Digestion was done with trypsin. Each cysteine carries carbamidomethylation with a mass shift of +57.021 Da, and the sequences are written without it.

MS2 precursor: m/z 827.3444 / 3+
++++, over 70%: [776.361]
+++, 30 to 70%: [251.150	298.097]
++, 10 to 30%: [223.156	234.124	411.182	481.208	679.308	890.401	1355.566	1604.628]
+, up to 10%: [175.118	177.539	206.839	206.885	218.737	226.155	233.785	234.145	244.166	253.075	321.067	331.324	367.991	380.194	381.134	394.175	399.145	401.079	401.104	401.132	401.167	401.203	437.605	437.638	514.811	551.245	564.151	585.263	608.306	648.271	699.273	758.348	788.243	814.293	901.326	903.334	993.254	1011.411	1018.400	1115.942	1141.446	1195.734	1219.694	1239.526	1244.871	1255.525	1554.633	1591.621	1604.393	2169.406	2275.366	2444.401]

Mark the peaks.
y2 (234.145), y3 (394.175), y4 (481.208), y6 (679.308), y7 (776.361), y8 (890.401), y11 (1239.526), b2 (251.150), b3 (411.182), b6 (699.273), b7 (814.293), b8 (901.326), y7-H2O (758.348), a2 (223.156), internal-PK (226.155), internal-HC (298.097), internal-CC (321.067)

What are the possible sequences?
#1 LHCCGADSPKDYGENPPTSCSK, probability 99%

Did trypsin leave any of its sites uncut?
Missed sites: 1, after K10.

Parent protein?
Tetraspanin (Q8ITD7), residues 143 to 164; it is shared, with other genes numbering 1.

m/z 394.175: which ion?
m/z 394.175 = y3; the last 3 residues (CSK), charge 1+.